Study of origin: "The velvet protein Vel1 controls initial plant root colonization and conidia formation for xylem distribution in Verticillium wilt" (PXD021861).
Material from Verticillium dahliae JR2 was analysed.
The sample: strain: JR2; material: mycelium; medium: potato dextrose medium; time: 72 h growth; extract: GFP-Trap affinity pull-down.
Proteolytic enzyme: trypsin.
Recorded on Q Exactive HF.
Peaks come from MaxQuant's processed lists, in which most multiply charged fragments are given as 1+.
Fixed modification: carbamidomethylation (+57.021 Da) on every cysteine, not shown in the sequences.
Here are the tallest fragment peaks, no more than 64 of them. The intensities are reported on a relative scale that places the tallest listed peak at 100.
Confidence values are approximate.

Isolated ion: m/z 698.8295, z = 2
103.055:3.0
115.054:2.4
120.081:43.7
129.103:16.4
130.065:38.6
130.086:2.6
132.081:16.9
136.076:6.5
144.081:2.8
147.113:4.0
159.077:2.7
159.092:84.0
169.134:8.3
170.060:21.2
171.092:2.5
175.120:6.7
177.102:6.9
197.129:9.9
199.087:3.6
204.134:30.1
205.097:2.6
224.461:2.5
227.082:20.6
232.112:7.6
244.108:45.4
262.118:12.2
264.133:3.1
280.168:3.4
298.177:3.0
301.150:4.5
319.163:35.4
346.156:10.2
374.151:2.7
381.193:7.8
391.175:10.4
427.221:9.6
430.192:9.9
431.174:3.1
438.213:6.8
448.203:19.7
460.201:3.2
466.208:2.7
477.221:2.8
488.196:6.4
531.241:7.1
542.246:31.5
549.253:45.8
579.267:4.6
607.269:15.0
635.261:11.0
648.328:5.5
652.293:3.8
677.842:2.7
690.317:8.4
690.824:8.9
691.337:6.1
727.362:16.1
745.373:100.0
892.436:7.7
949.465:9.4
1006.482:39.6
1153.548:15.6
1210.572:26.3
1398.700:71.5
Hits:
1) WGFGGFPVTEN(+0.98)GK [0.99]
Monoisotopic mass: 1395.6459 Da
Precursor error: -1.1 ppm
Backbone bonds with an ion: 12 of 12
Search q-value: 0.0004
Protein: Inosine-5'-monophosphate dehydrogenase (BJF96_g4353, A0A444S9X2)
Position in protein: 152-164
Organism: Verticillium dahliae
Neutral mass: 1395.644 Da
Stretches of unproven order: none
Peak labels: 120.081 F immonium; 129.103 y1-H2O; 130.086 y1-NH3; 147.113 y1; 159.092 W immonium; 169.134 PV-CO internal; 177.102 GF-CO internal; 197.129 PV internal; 204.134 y2; 205.097 GF internal; 244.108 b2; 262.118 GFG internal; 280.168 PVT-H2O internal; 298.177 PVT internal; 301.150 y3-H2O; 319.163 y3; 391.175 b3; 427.221 PVTE internal; 430.192 b4-H2O; 431.174 y4-NH3; 438.213 y8-NH3++; 448.203 b4; 531.241 y5-H2O; 542.246 PVTEN(+0.98) internal; 549.253 y5; 648.328 y6; 652.293 b6; 690.317 precursor-NH3++; 690.824 precursor-NH3++ iso1; 727.362 y7-H2O; 745.373 y7; 892.436 y8; 949.465 b9; 1006.482 y10; 1153.548 y11; 1210.572 y12